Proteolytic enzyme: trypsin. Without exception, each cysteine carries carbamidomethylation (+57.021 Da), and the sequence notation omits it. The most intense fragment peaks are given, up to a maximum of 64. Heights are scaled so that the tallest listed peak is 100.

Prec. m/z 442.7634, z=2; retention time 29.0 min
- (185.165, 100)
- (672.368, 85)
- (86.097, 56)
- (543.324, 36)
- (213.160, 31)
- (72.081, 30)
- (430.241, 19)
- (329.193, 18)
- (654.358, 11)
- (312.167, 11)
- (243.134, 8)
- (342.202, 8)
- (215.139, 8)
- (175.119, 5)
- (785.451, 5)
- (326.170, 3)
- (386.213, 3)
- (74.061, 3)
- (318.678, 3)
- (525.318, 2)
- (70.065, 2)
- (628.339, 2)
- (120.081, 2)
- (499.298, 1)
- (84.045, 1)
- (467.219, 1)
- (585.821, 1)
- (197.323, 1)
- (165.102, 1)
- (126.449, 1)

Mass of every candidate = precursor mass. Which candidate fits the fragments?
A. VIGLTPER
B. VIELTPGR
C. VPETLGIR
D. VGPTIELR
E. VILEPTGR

B: VIELTPGR. Matched b and y fragment ions: 4 for A, 8 for B, 3 for C, 2 for D and 5 for E.

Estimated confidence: 99%
Assigned peaks: {"imm. P": 70.065, "imm. V": 72.081, "imm. T": 74.061, "imm. E-H2O": 84.045, "imm. L/I": 86.097, "y1": 175.119, "a2": 185.165, "b2": 213.160, "internal LT": 215.139, "internal IE": 243.134, "y3-NH3": 312.167, "y3": 329.193, "b3": 342.202, "y4": 430.241, "y5-H2O": 525.318, "y5": 543.324, "y6-H2O": 654.358, "y6": 672.368, "y7": 785.451}